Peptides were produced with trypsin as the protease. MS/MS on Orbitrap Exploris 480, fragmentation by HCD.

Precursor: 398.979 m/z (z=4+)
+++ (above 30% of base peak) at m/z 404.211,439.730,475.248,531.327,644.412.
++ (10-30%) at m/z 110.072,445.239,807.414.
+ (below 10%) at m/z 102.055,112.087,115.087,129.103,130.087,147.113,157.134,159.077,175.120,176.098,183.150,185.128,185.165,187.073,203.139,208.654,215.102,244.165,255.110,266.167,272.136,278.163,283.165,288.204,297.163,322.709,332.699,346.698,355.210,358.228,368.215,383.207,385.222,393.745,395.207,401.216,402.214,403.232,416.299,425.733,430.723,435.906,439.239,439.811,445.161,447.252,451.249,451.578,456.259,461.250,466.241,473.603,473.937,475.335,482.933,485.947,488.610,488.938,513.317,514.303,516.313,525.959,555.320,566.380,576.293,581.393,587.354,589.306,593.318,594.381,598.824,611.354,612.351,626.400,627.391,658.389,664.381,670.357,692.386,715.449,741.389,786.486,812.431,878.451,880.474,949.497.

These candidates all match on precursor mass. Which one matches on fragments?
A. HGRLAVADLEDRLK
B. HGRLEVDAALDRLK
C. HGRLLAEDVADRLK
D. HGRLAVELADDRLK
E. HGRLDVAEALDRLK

B
Counting the matched b and y ions gives 10 for A, 26 for B, 10 for C, 10 for D and 18 for E.

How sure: secure, 99%
Interpreted peaks: 147.113 (y(1)), 416.299 (y(3)), 208.654 (y(3)++), 531.327 (y(4)), 266.167 (y(4)++), 644.412 (y(5)), 322.709 (y(5)++), 715.449 (y(6)), 358.228 (y(6)++), 786.486 (y(7)), 393.745 (y(7)++), 485.947 (y(13)+++), 176.098 (b(3)++), 593.318 (b(5)), 297.163 (b(5)++), 692.386 (b(6)), 346.698 (b(6)++), 807.414 (b(7)), 404.211 (b(7)++), 878.451 (b(8)), 439.730 (b(8)++), 949.497 (b(9)), 475.248 (b(9)++), 589.306 (b(11)++), 445.239 (b(12)+++), 482.933 (b(13)+++), 129.103 (y(1)-H2O), 130.087 (y(1)-NH3), 513.317 (y(4)-H2O), 514.303 (y(4)-NH3), 626.400 (y(5)-H2O), 627.391 (y(5)-NH3), 447.252 (b(4)-NH3), 576.293 (b(5)-NH3), 395.207 (b(7)-H2O++), 430.723 (b(8)-H2O++), 466.241 (b(9)-H2O++), 157.134 (int. AL-CO), 159.077 (int. DA-CO), 185.128 (int. AL), 187.073 (int. DA), 215.102 (int. VD), 272.136 (int. DR), 385.222 (int. LDR), 456.259 (int. GRLE), 102.055 (immonium E), 110.072 (immonium H), 112.087 (immonium R-NH3)